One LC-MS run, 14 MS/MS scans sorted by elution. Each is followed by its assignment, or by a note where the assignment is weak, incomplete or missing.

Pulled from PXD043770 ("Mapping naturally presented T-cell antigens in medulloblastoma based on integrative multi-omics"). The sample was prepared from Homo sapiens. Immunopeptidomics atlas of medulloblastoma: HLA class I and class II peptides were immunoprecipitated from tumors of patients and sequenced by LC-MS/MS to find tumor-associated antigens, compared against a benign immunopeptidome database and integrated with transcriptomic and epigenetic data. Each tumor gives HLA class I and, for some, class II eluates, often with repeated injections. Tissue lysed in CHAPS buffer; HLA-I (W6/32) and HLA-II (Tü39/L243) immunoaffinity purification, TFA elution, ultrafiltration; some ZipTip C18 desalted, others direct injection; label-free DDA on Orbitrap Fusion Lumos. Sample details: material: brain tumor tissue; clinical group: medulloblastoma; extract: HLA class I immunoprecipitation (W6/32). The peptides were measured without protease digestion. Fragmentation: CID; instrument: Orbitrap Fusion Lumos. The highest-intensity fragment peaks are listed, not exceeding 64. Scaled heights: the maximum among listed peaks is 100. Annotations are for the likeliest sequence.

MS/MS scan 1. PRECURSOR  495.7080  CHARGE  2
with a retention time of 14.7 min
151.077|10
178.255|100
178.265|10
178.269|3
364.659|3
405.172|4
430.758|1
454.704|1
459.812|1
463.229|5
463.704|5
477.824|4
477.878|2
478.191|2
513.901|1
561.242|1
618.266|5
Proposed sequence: no reliable match

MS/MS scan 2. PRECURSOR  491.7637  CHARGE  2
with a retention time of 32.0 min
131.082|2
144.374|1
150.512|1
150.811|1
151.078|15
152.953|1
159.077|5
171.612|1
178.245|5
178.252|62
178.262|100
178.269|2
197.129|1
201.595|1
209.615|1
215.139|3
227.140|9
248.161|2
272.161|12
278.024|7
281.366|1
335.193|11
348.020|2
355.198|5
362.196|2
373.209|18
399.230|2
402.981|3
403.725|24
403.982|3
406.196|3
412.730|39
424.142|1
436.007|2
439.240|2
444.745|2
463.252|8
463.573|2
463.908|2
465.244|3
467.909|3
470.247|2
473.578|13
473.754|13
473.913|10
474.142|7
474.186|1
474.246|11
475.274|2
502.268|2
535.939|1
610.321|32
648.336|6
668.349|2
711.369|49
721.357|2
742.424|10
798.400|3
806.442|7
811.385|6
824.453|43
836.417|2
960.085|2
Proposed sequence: unknown

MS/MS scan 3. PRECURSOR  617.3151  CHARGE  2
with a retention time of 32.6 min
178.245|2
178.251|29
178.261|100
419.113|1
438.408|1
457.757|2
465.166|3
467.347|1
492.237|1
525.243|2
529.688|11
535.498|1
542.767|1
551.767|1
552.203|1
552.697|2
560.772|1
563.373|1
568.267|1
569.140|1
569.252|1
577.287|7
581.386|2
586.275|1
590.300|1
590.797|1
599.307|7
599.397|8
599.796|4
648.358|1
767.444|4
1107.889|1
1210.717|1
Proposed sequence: none found

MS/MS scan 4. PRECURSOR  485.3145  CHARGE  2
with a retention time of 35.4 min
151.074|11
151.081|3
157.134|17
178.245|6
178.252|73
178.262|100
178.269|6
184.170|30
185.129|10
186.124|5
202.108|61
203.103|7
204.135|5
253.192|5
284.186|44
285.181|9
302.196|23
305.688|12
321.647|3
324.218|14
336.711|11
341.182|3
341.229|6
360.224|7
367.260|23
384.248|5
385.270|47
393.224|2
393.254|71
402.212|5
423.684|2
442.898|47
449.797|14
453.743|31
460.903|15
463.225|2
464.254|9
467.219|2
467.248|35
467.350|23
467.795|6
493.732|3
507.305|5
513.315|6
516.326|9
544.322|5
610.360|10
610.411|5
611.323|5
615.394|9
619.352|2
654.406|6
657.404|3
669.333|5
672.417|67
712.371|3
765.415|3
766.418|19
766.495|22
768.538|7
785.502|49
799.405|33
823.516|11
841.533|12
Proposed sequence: not identified

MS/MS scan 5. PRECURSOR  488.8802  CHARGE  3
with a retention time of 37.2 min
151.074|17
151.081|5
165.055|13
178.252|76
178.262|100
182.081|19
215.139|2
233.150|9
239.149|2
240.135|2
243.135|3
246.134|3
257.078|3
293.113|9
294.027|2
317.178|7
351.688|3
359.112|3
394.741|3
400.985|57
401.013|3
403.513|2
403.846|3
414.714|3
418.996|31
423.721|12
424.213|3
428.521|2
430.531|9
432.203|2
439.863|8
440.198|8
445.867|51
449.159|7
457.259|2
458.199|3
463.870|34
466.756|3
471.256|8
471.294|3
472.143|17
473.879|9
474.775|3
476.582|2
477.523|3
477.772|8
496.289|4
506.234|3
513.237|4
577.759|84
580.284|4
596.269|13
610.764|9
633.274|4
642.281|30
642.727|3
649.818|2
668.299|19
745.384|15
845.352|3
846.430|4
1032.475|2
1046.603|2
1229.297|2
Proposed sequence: not identified

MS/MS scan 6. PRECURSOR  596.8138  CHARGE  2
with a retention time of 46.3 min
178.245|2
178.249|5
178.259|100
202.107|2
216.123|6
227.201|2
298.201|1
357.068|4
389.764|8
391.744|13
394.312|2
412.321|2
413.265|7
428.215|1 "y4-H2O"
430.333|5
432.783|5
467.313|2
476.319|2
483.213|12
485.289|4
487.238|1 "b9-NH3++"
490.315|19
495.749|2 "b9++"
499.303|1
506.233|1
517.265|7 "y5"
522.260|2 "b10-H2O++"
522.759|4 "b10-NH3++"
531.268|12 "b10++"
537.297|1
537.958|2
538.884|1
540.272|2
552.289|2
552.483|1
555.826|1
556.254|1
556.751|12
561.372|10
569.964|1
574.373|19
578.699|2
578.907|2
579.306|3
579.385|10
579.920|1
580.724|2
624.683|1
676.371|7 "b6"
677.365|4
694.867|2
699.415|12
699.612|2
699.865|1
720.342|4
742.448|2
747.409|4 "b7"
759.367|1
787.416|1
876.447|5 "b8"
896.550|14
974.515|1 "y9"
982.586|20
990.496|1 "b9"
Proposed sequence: FASKEIAENAL 90%

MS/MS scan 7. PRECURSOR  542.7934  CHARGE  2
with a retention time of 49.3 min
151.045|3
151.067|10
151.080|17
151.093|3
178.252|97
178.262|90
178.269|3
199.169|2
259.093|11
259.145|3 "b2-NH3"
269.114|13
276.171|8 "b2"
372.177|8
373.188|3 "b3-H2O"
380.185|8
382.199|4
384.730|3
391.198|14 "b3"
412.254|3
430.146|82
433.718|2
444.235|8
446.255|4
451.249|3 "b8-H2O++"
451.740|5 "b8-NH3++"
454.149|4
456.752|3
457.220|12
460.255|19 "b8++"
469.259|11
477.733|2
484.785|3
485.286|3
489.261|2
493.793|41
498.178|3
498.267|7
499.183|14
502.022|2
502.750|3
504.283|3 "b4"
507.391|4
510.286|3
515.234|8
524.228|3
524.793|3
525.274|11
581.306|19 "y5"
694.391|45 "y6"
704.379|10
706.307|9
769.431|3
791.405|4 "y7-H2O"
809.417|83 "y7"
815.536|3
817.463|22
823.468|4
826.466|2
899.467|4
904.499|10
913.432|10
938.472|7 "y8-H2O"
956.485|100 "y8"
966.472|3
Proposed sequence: KFDLSRATF 95%
Further peaks fit a co-eluting peptide: SVM[Oxidation]RLTISY, charge 2, m/z 543.29; its peaks: y2 (269.114); y3 (382.199); b6 (704.379); b7 (817.463); y7 (899.467); b8 (904.499)

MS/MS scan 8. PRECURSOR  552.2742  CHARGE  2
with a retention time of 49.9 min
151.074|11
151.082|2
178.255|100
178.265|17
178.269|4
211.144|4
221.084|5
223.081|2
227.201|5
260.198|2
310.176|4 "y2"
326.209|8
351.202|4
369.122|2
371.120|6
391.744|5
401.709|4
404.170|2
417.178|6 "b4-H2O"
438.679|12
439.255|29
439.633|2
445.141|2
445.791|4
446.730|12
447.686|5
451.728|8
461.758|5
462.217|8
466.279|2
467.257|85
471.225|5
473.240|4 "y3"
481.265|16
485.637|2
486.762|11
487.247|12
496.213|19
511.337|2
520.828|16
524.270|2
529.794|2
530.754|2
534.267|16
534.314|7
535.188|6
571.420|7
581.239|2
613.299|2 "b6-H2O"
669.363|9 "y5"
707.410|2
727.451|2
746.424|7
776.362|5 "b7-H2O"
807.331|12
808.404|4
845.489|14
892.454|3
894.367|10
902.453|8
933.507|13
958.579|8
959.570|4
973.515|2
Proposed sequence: EAFSPVYKY 50%

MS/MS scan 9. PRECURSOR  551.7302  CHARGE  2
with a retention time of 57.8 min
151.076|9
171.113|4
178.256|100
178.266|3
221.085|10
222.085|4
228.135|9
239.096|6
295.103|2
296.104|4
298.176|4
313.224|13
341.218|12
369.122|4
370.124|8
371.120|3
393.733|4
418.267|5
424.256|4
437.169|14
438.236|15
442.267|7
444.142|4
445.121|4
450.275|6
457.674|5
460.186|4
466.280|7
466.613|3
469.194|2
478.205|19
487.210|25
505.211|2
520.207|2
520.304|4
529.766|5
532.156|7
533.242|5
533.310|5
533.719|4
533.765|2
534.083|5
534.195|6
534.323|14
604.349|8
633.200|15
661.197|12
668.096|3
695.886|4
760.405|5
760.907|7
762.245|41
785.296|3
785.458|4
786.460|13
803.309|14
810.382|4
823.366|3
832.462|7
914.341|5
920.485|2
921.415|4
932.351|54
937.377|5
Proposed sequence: not identified

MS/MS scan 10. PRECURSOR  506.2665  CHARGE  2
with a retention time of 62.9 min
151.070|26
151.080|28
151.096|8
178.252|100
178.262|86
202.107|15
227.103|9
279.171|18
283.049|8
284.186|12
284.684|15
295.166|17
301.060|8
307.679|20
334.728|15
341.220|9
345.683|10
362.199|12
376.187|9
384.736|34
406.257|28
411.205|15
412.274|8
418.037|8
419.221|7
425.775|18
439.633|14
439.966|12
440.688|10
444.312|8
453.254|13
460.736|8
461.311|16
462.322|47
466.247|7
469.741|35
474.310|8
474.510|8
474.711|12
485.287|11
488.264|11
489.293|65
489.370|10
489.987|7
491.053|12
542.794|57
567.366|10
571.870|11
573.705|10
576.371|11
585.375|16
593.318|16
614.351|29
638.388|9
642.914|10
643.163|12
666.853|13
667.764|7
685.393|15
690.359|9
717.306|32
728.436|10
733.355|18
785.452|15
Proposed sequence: not identified

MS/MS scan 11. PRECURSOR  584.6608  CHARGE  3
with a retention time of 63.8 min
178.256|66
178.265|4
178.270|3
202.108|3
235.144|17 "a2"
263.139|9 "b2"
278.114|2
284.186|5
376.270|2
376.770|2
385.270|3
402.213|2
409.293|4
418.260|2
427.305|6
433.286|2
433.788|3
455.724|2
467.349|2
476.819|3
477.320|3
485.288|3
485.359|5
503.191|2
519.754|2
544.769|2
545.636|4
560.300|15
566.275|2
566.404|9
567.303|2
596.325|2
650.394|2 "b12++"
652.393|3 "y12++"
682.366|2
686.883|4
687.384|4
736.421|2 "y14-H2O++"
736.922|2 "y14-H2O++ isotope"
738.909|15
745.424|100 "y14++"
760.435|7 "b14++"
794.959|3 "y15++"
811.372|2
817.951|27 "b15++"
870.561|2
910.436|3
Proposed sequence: YVGEIIGKRGIIGYDV 90%

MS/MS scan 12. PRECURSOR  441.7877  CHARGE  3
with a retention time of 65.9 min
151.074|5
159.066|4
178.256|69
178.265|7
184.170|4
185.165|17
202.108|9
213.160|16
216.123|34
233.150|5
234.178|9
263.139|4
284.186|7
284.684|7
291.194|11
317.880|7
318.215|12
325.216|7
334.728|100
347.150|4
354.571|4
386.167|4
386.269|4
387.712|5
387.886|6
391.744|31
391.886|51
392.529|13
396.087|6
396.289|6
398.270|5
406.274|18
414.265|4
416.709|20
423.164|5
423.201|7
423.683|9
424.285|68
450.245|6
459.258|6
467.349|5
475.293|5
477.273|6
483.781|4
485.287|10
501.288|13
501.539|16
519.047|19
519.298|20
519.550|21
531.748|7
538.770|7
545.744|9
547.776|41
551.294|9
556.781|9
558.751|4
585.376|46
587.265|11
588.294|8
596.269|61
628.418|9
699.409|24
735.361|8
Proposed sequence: unidentified

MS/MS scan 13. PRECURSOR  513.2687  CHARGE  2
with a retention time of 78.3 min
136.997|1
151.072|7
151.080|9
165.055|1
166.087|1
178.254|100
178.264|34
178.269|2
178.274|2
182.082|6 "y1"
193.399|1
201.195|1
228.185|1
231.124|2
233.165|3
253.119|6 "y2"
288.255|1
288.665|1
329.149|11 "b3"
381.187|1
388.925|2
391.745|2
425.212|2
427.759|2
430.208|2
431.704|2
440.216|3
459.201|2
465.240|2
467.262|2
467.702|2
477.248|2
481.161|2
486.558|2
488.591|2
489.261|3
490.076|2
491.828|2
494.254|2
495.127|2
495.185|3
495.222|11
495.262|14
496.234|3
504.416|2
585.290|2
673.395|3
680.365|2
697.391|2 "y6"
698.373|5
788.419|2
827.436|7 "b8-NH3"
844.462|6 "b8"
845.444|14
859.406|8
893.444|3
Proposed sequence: VDNAFLIAY 25%

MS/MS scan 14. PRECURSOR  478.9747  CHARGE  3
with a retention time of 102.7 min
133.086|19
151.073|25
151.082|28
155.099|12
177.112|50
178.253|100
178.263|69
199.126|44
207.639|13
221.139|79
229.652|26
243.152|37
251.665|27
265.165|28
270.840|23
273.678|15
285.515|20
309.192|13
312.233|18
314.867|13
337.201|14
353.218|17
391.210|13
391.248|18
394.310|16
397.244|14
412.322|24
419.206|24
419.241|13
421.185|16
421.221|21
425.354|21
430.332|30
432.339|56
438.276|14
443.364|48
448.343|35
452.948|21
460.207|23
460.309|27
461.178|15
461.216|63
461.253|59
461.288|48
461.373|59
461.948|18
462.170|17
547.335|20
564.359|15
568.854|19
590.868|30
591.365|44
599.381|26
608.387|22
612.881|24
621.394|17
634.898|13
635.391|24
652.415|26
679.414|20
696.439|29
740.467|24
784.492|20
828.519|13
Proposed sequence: not identified